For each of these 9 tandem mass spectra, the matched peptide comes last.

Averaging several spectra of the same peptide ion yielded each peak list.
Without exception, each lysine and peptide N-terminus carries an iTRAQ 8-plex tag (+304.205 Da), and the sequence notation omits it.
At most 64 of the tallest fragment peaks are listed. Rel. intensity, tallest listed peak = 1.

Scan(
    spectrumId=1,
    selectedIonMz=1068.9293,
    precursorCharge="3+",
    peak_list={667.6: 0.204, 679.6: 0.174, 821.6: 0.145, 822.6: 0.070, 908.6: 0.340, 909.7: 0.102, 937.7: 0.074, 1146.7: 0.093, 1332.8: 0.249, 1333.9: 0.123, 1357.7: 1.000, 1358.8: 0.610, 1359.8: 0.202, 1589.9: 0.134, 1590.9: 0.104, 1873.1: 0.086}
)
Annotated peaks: 821.6 [y7]; 1146.7 [y10]; 1357.7 [y13]; 679.6 [y13 2+]; 1589.9 [y15]; 1873.1 [y18]; 908.6 [b3]; 1332.8 [b7]; 822.6 [y7 13C]; 909.7 [b3 13C]; 1333.9 [b7 13C]; 1358.8 [y13 13C]; 1590.9 [y15 13C]
Candidate sequences:
* KGNPPVMPSVMTPGGPLDLSSVLFR 0.90
Theoretical neutral mass: 3203.7660 Da
Species: Arabidopsis thaliana
Order not shown by the fragments: K1-N3, P4-M7, P8-V10, M11-T12, P13-G15, P16-D18, L19-R25

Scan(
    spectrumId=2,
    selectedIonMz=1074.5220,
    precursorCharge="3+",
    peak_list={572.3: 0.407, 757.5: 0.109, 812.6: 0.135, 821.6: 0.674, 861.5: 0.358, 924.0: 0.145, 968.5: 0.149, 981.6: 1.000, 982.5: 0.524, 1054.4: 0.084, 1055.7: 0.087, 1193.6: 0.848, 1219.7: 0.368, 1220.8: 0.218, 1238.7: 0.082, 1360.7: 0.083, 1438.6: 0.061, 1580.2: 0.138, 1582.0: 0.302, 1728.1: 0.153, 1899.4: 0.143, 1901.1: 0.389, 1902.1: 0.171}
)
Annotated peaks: 572.3 [y4]; 981.6 [y9]; 1193.6 [y11]; 821.6 [y15 2+]; 1238.7 [y22 2+]; 1219.7 [b9]; 1728.1 [b13]; 812.6 [y15-H2O 2+]; 1055.7 [b8-NH3]; 982.5 [y9 13C]; 1220.8 [b9 13C]
Candidate sequences:
* GGLTLNPDFFVDFGDEPDGPALAHEMR 0.90
Theoretical neutral mass: 3220.5442 Da
Species: Arabidopsis thaliana
Order not shown by the fragments: G1-L5, N6-F9, F10-D12, G14-E16, P17-D18, G19-A23, H24-R27

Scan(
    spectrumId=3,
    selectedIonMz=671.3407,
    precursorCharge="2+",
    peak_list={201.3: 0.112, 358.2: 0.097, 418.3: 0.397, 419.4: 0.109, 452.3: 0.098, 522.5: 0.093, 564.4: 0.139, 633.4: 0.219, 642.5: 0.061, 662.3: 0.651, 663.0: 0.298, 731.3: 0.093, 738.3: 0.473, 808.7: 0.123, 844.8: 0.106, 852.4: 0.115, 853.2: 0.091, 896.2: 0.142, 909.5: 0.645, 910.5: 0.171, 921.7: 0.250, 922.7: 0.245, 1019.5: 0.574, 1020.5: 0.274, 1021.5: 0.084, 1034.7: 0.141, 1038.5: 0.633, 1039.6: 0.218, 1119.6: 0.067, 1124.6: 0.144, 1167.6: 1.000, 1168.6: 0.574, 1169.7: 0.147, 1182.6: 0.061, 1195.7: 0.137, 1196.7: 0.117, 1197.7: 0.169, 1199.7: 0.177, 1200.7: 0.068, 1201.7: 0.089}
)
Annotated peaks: 738.3 [y5]; 1167.6 [b7]; 1034.7 [b6-H2O]; 662.3 [precursor-H2O 2+]; 1168.6 [b7 13C]
Candidate sequences:
* EGIWDFDR 0.85
* anything else 0.15
Theoretical neutral mass: 1340.6668 Da
Species: Arabidopsis thaliana
Order not shown by the fragments: E1-I3, W4-D7

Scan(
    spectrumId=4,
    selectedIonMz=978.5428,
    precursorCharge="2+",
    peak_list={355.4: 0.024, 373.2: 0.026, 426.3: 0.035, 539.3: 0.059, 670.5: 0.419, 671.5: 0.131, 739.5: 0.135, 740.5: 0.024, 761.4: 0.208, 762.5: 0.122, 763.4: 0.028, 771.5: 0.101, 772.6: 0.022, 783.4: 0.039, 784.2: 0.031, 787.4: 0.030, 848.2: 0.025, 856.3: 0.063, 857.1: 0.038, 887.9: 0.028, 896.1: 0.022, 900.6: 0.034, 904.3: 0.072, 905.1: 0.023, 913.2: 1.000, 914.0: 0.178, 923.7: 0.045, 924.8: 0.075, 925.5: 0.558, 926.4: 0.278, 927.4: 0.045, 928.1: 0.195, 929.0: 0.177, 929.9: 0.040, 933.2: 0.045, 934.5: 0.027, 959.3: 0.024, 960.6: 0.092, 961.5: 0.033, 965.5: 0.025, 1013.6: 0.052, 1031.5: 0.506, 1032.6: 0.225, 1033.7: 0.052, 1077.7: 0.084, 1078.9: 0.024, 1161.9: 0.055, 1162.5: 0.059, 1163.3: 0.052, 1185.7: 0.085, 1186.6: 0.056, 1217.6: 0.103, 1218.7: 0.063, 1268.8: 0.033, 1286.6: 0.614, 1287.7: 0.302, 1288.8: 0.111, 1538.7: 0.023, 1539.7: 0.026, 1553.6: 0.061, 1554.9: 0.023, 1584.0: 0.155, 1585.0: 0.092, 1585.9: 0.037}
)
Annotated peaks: 373.2 [y3]; 670.5 [y6]; 771.5 [y7]; 934.5 [y8]; 1031.5 [y9]; 1217.6 [y10]; 1538.7 [y13]; 739.5 [b4]; 925.5 [b5]; 1185.7 [b7]; 1286.6 [b8]; 1584.0 [b11]; 355.4 [y3-H2O]; 1013.6 [y9-H2O]; 1268.8 [b8-H2O]; 671.5 [y6 13C]; 740.5 [b4 13C]; 772.6 [y7 13C]; 926.4 [b5 13C]; 1032.6 [y9 13C]; 1186.6 [b7 13C]; 1218.7 [y10 13C]; 1287.7 [b8 13C]; 1539.7 [y13 13C]; 1585.0 [b11 13C]
Candidate sequences:
* LGTYWPYTPSIQLL 0.99
Theoretical neutral mass: 1955.0711 Da
Species: Arabidopsis thaliana
Order not shown by the fragments: G2-Y4, P9-I11, Q12-L14

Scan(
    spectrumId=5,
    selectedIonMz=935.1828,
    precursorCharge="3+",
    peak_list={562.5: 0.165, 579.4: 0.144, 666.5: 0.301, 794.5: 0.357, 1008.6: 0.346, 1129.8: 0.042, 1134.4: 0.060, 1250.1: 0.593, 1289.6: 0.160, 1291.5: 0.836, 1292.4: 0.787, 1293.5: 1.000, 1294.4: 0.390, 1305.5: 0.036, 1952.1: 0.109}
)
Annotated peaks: 579.4 [y2]; 666.5 [y3]; 1008.6 [y6]; 1293.5 [b10]; 1952.1 [b16]; 562.5 [y2-NH3]; 1294.4 [b10 13C]
Candidate sequences:
* SDVDGELTTAYLLLGVWSQK 0.90
Theoretical neutral mass: 2802.5265 Da
Species: Arabidopsis thaliana
Order not shown by the fragments: S1-A10, Y11-L14, G15-V16, Q19-K20

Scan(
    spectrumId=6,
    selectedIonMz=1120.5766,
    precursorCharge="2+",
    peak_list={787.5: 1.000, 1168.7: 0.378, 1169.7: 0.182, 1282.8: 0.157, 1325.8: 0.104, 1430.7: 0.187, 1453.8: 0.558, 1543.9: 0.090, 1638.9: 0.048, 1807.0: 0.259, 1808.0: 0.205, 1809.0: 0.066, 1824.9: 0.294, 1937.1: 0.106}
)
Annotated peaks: 787.5 [y8]; 1807.0 [y18]; 1168.7 [b8]; 1453.8 [b11]; 1638.9 [b13]; 1824.9 [b15]; 1325.8 [y14-NH3]; 1169.7 [b8 13C]
Candidate sequences:
* ETYLSQAALGDANADAIGR 0.90
Theoretical neutral mass: 2239.1387 Da
Species: Arabidopsis thaliana
Order not shown by the fragments: T2-A8, L9-D11, A12-N13, A14-D15, A16-R19

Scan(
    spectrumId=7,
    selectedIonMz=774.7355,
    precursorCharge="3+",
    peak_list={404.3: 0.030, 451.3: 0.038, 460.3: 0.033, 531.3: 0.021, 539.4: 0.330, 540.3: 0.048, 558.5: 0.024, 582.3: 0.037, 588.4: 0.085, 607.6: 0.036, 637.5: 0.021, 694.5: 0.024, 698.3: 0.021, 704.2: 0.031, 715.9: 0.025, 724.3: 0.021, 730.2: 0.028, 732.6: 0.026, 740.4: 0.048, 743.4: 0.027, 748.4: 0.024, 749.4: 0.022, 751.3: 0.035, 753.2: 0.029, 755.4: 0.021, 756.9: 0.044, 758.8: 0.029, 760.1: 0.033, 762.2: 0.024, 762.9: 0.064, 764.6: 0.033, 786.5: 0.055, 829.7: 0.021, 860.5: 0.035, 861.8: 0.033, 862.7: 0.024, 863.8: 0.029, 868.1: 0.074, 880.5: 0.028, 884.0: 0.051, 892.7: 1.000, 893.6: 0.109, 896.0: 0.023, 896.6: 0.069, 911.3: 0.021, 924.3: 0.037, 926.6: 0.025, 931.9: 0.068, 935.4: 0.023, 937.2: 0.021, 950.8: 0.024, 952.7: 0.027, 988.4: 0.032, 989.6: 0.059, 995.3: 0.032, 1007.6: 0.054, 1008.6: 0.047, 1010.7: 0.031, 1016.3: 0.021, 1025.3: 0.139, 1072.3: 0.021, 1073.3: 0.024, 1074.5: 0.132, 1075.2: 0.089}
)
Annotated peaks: 460.3 [y4]; 531.3 [y5]; 588.4 [y6]; 751.3 [y7]; 880.5 [y8]; 582.3 [b2]; 1025.3 [b16 2+]; 1074.5 [b17 2+]
Candidate sequences:
* NYPPPLEVIDEYGADAVR 0.90
Theoretical neutral mass: 2321.1846 Da
Species: Arabidopsis thaliana
Order not shown by the fragments: N1-Y2, P3-D10, D15-A16

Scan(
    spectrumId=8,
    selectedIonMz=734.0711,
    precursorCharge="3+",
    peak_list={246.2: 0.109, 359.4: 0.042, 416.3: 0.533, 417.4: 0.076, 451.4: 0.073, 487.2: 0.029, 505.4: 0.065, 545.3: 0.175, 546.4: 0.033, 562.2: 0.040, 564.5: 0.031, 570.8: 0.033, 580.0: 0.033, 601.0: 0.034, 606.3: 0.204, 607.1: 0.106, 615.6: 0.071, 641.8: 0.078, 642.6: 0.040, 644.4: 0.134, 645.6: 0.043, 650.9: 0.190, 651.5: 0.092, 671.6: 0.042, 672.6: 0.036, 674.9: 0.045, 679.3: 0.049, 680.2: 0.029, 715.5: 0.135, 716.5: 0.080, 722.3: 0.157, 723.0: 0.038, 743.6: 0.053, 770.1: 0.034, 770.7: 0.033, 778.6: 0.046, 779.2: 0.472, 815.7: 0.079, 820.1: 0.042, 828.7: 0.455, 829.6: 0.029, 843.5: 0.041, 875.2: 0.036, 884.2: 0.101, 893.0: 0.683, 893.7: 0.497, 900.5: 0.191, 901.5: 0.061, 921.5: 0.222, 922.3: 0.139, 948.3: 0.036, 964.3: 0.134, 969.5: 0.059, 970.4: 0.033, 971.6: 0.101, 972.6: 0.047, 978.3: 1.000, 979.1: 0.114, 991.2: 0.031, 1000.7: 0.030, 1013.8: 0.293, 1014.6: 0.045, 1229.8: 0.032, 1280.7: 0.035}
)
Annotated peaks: 246.2 [y2]; 359.4 [y3]; 416.3 [y4]; 545.3 [y5]; 644.4 [y6]; 715.5 [y7]; 843.5 [y8]; 900.5 [y9]; 971.6 [y10]; 601.0 [y13 2+]; 505.4 [b2]; 815.7 [b6]; 1000.7 [b8]; 580.0 [b10 2+]; 1229.8 [b11]; 650.9 [b12 2+]; 779.2 [b15 2+]; 828.7 [b16 2+]; 893.0 [b17 2+]; 921.5 [b18 2+]; 978.3 [b19 2+]; 1013.8 [b20 2+]; 606.3 [b11-H2O 2+]; 770.1 [b15-H2O 2+]; 884.2 [b17-H2O 2+]; 417.4 [y4 13C]; 546.4 [y5 13C]; 645.6 [y6 13C]; 901.5 [y9 13C]; 972.6 [y10 13C]
Candidate sequences:
* SIGPGVGQGTAAGQAVEGIAR 0.99
Theoretical neutral mass: 2199.1914 Da
Species: Arabidopsis thaliana
Order not shown by the fragments: S1-I2, G3-V6, G7-Q8, G9-T10

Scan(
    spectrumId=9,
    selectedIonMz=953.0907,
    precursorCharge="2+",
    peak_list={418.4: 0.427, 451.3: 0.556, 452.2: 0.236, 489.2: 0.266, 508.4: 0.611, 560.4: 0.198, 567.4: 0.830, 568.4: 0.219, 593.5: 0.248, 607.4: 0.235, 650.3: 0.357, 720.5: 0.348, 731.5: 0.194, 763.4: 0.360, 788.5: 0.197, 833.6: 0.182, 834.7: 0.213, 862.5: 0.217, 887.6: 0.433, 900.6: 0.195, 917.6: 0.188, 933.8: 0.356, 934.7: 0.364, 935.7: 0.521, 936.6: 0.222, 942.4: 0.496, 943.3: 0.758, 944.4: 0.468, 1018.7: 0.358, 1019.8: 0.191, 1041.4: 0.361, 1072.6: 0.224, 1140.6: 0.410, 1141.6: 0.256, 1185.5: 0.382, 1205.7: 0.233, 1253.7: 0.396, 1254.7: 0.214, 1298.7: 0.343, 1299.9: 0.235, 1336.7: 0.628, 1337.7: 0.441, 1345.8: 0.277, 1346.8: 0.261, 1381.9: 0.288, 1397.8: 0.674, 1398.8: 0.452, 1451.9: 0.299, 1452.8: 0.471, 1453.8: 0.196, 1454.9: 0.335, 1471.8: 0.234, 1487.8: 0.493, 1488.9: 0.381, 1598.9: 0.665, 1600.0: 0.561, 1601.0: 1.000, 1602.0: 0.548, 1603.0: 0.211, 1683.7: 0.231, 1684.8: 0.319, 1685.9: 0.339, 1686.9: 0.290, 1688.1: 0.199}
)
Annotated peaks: 451.3 [y1]; 508.4 [y2]; 607.4 [y3]; 720.5 [y4]; 833.6 [y5]; 1018.7 [y7]; 1345.8 [y11]; 1487.8 [y13]; 418.4 [b1]; 489.2 [b2]; 560.4 [b3]; 731.5 [b5]; 788.5 [b6]; 887.6 [b7]; 1072.6 [b9]; 1185.5 [b10]; 1298.7 [b11]; 1397.8 [b12]; 1454.9 [b13]; 1019.8 [y7 13C]; 1299.9 [b11 13C]; 1346.8 [y11 13C]; 1398.8 [b12 13C]; 1488.9 [y13 13C]
Candidate sequences:
* IAAGNGVGQILVGK 0.99
Theoretical neutral mass: 1904.1669 Da
Species: Arabidopsis thaliana
Order not shown by the fragments: G4-N5, G8-Q9

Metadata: Source organism: Arabidopsis thaliana. The fragmentation method was CID. Expect fragment mass errors of up to 0.5 m/z.